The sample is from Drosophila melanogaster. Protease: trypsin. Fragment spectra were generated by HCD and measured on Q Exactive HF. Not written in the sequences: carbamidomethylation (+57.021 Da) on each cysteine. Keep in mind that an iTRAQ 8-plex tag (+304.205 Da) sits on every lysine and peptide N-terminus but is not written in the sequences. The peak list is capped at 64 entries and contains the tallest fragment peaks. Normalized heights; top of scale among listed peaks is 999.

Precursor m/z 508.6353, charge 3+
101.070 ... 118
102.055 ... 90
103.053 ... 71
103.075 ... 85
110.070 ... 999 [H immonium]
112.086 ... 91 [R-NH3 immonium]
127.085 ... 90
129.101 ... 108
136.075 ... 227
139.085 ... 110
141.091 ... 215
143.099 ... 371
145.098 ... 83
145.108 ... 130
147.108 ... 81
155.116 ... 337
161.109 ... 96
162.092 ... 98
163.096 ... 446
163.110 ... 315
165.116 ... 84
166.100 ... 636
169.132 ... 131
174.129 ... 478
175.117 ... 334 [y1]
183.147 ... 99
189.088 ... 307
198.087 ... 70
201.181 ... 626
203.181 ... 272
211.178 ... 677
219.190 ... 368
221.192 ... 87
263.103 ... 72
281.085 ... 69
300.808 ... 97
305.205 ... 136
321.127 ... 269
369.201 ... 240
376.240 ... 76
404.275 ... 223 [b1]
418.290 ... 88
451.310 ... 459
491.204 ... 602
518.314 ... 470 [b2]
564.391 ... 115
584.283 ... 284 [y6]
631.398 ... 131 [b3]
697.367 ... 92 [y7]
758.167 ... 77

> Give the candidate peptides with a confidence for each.
VNIPVIGGHTGR - 0.99

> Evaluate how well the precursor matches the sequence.
The calculated value is m/z 508.6368, and the resulting error is -3.0 ppm.

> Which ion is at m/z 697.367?
The signal at m/z 697.367 corresponds to y7, namely the last 7 residues (IGGHTGR), charge 1+.

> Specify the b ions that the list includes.
b1, b2 and b3.

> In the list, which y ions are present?
y1, y6 and y7.